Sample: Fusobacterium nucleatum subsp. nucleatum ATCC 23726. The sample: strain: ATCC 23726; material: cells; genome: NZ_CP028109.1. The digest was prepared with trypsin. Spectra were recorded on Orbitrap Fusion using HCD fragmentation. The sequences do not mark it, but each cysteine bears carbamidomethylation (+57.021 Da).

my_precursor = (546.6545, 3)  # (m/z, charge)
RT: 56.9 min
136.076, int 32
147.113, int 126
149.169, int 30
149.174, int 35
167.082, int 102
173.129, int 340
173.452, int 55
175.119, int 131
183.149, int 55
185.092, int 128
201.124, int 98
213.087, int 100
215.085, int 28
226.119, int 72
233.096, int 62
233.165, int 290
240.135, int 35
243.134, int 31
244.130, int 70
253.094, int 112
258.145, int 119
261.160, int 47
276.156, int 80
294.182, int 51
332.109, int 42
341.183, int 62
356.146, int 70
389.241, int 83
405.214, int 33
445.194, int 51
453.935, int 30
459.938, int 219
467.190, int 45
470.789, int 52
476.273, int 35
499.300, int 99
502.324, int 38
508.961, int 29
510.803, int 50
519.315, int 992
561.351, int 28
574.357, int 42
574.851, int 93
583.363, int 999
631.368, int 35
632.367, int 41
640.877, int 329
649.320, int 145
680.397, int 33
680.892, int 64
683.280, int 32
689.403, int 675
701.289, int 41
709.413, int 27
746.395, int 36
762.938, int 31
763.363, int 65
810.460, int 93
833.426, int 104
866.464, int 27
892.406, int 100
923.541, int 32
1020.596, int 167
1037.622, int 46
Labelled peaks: 175.119 is y1, 185.092 is int PD-CO, 213.087 is int PD, 226.119 is int PAG, 233.165 is a2, 244.130 is int DK, 261.160 is b2, 341.183 is b6-NH3 2+, 459.938 is y13 3+, 470.789 is y9 2+, 499.300 is y5, 508.961 is y14 3+, 510.803 is y10-NH3 2+, 519.315 is y10 2+, 574.357 is y11-H2O 2+, 574.851 is y11-NH3 2+, 583.363 is y11 2+, 632.367 is y12-NH3 2+, 640.877 is y12 2+, 680.397 is y13-H2O 2+, 680.892 is y13-NH3 2+, 689.403 is y13 2+, 709.413 is y7-NH3, 762.938 is y14 2+, 810.460 is y8-NH3, 923.541 is y9-NH3, 1020.596 is y10-NH3, 1037.622 is y10
Call: IFPDKPITARPAGVR (prob. 99%)
Theoretical neutral mass: 1636.9413 Da; Backbone bonds with an ion: 8 of 14; Precursor neutral mass: 1636.942 Da; Residues the ladder does not order: I7-R10, P11-V14
Likely interfering peptide: HDVDFSLEK, 2+, precursor 545.26. Ions: 147.113 is y1, 253.094 is b2, 276.156 is y2, 389.241 is y3, 467.190 is b4, 476.273 is y4, 701.289 is b6